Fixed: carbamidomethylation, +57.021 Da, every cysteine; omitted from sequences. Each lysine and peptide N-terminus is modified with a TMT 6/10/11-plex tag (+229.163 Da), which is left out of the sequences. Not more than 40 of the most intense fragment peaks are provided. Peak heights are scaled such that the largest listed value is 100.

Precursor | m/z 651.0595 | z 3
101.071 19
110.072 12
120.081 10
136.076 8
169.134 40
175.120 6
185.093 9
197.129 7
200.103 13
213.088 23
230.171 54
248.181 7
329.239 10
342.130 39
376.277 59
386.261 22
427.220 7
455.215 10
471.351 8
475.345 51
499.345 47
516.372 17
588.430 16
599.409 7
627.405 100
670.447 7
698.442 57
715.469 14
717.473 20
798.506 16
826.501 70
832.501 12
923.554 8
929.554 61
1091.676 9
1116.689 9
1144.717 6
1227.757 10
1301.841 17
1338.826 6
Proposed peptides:
#1 VGLQAQPVPDEIVK, 0.99
Modified residues: only the fixed ones | From protein: Ankyrin-3 (ANK3, Q12955) | Location: 1177-1190 | Organism: Homo sapiens | Precursor neutral mass: 1950.157 Da
Peak labels: y1 376.277, y2 475.345, y3 588.430, y4 717.473, y5 832.501, y6 929.554, b1 329.239, b2 386.261, b3 499.345, b4 627.405, b5 698.442, b6 826.501, b7 923.554, a3 471.351, a4 599.409, a5 670.447, a6 798.506, int PV-CO 169.134, int PD-CO 185.093, int PV 197.129, int QA 200.103, int PD 213.088, int PDE 342.130, int PDEI 455.215, imm. Q 101.071, whole tag 230.171

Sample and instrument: The sample originates from Homo sapiens. Experimental condition: strain: iPSC line with NKX2-1 GFP and SFTPC tdTomato reporters; material: iPSC-derived alveolar epithelial type 2 cells; genotype: doxycycline-inducible KRAS G12D in AAVS1; extract: whole proteome; tmt mix: doxycycline vs vehicle. For digestion, trypsin was used. Instrument = Q Exactive HF-X. The software merged each recognised isotope cluster into one peak at charge 1.